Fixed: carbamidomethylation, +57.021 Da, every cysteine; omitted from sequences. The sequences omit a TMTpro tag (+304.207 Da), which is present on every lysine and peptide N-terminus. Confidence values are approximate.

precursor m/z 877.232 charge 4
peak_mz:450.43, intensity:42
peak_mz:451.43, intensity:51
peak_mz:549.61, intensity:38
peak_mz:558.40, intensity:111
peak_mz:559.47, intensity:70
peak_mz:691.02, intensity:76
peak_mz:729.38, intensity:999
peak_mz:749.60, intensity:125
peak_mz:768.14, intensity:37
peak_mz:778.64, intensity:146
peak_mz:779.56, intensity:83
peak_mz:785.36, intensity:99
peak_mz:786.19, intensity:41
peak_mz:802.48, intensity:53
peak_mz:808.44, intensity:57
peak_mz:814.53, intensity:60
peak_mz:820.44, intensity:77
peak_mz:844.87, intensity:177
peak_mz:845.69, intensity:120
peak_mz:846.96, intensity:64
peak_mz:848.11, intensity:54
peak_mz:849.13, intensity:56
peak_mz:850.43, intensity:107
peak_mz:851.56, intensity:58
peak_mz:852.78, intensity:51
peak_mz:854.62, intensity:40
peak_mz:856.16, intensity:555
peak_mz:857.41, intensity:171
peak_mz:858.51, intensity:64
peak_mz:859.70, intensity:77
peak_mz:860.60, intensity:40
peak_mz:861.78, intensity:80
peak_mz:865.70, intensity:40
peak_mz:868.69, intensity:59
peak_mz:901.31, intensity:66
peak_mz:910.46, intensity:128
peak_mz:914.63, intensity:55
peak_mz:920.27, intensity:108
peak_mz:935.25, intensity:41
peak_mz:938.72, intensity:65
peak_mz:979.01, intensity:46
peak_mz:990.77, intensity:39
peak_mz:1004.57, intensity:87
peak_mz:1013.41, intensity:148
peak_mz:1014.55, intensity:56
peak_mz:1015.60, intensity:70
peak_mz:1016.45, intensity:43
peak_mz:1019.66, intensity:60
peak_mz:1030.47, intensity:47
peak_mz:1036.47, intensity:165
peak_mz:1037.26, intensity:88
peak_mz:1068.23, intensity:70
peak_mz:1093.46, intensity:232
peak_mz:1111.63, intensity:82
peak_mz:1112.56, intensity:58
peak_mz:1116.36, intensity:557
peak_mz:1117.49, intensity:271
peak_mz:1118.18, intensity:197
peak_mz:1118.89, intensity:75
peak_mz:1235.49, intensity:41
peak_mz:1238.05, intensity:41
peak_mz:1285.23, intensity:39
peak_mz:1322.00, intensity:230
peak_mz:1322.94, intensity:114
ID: LAMEPEETKKDPASQCPTEK (99%)
Chemical formula: C127[13C]28H257N29[15N]8O48S2
Monoisotopic mass: 3504.8950 Da
Explained intensity: 34%
Backbone bonds with an ion: 8 of 19
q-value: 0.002
From protein: Transcription regulator protein BACH1 (BACH1, O14867)
Position in protein: 284-303
Protein's organism: Homo sapiens
Observed mass: 3504.899 Da
Order not fixed by the main ion series: L1-E4, P5-E6, E7-K9, K10-D11, P12-A13, S14-Q15, P17-E19
Assignments:
451.43 y1
729.38 b11 3+
749.60 b4
778.64 y4
779.56 y4 isotope
785.36 b13 3+
844.87 y14 3+
910.46 b16 3+
920.27 y16 3+
935.25 y11 2+
938.72 y5
1093.46 b11 2+
1322.00 y9 or y15-H2O 2+

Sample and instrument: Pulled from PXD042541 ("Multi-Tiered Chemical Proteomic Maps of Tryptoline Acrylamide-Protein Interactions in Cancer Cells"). The sample analysed here came from Homo sapiens. Conditions of this sample: strain: Ramos; material: cells. Digestion: trypsin. Acquired with CID fragmentation. Fragment masses are of low resolution, good to about 0.5 m/z.